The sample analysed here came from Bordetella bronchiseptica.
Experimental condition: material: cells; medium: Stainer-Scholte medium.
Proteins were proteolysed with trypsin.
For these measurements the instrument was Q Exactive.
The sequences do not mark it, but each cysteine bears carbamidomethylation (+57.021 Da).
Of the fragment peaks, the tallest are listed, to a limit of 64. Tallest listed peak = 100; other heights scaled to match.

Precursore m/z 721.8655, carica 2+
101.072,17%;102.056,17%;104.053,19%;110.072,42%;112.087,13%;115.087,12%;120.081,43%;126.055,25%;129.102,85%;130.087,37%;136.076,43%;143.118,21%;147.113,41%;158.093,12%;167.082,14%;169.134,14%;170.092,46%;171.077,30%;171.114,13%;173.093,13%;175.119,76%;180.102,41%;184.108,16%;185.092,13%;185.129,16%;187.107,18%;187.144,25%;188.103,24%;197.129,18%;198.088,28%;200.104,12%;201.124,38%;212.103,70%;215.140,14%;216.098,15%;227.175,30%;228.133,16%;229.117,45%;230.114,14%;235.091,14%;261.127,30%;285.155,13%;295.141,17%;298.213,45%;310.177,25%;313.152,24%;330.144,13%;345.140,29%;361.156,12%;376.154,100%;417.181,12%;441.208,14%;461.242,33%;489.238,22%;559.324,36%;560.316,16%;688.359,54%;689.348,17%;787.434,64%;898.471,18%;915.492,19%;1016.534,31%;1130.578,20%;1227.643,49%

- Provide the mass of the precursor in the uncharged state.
  Neutral mass: 1441.716 Da; formula: (m/z − 1.00728) × 2.

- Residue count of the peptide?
  It contains 13 residues.

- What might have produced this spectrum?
  QSPNTQVEAALER
Match probability: 99%

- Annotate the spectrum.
  101.072 = a1 | 102.056 = E immonium | 112.087 = R-NH3 immonium | 158.093 = y1-NH3 | 175.119 = y1 | 188.103 = a2 | 198.088 = b2-H2O | 216.098 = b2 | 285.155 = a3 | 295.141 = b3-H2O | 313.152 = b3 | 441.208 = int(PNTQ) | 559.324 = y5 | 688.359 = y6 | 787.434 = y7 | 898.471 = y8-NH3 | 915.492 = y8 | 1016.534 = y9 | 1130.578 = y10 | 1227.643 = y11

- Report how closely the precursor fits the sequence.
  Taking 721.8653 as the calculated m/z, the error equals +0.2 ppm.

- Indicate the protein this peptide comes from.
  C-methyltransferase (BB0127, A0A0H3LNL7), residues 49 to 61.

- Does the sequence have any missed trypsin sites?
  Zero.